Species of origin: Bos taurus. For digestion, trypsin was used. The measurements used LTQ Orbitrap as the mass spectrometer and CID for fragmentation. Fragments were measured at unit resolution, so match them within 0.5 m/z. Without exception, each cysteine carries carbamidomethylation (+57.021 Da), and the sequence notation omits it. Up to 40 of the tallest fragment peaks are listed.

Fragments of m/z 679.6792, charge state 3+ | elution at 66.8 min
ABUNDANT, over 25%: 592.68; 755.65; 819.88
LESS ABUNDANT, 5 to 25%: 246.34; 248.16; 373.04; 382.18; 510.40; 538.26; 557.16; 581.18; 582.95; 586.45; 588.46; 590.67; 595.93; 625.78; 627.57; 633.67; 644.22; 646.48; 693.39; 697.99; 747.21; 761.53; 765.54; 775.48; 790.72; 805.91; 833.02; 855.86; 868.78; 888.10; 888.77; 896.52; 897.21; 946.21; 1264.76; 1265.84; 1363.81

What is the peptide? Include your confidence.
{"YVHKDETMRPSTAFQVK": "near certain, 99%"}

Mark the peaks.
246.34: y2; 693.39: y6; 582.95: y10++; 1265.84: y11; 633.67: y11++; 697.99: y12++; 755.65: y13++; 819.88: y14++; 581.18: b9++; 896.52: b15++; 946.21: b16++; 382.18: b3-H2O; 510.40: b4-H2O; 592.68: y15+++ or y5